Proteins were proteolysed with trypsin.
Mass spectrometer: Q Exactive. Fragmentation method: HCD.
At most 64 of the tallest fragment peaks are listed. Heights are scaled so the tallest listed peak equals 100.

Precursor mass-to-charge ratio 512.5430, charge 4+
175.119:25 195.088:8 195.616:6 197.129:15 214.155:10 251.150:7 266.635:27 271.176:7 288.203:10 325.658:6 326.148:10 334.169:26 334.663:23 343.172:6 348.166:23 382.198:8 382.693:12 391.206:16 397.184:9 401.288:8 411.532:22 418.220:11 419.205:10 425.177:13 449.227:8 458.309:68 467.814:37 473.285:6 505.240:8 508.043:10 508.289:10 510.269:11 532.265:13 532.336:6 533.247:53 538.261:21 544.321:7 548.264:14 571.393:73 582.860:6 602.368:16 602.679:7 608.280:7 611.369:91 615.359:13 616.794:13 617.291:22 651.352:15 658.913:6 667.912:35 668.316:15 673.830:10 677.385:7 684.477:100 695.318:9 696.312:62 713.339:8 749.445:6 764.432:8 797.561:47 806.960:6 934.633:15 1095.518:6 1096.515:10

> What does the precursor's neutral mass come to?
2046.143 Da, obtained as 4 × (m/z − 1.00728).

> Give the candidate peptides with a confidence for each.
QLGHNYIGTEHLLLGLIR
Reliability: 0.99

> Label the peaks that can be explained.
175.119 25 y1
195.088 8 internal-GH
195.616 6 unassigned
197.129 15 unassigned
214.155 10 a2
251.150 7 internal-HL
266.635 27 b5-H2O 2+
271.176 7 a3
288.203 10 y2
325.658 6 unassigned
326.148 10 unassigned
334.169 26 unassigned
334.663 23 unassigned
343.172 6 unassigned
348.166 23 b6-H2O 2+
382.198 8 unassigned
382.693 12 unassigned
391.206 16 unassigned
397.184 9 unassigned
401.288 8 y3
411.532 22 unassigned
418.220 11 b4-H2O
419.205 10 b4-NH3
425.177 13 internal-GTEH
449.227 8 unassigned
458.309 68 y4
467.814 37 y8 2+
473.285 6 unassigned
505.240 8 unassigned
508.043 10 p-H2O 4+
508.289 10 p-NH3 4+
510.269 11 unassigned
532.265 13 b5-H2O
532.336 6 y9 2+
533.247 53 b5-NH3
538.261 21 unassigned
544.321 7 unassigned
548.264 14 b10-H2O 2+
571.393 73 y5
582.860 6 y10 2+
602.368 16 y11-H2O 2+
602.679 7 y16 3+
608.280 7 unassigned
611.369 91 y11 2+
615.359 13 unassigned
616.794 13 b11-H2O 2+
617.291 22 b11-NH3 2+
651.352 15 unassigned
658.913 6 y12-H2O 2+
667.912 35 y12 2+
668.316 15 unassigned
673.830 10 b12-NH3 2+
677.385 7 unassigned
684.477 100 y6
695.318 9 unassigned
696.312 62 b6-NH3
713.339 8 b6
749.445 6 y13 2+
764.432 8 unassigned
797.561 47 y7
806.960 6 unassigned
934.633 15 unassigned
1095.518 6 b10-H2O
1096.515 10 b10-NH3

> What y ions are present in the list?
y1, y2, y3, y4, y5, y6, y7, y8, y9, y10, y11, y12, y13 and y16.

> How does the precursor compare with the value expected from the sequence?
Calc. m/z 512.5416, error +2.7 ppm.

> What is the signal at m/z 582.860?
Ion: y10 2+. m/z: 582.860. Corresponds to the last 10 residues (TEHLLLGLIR), charge 2+.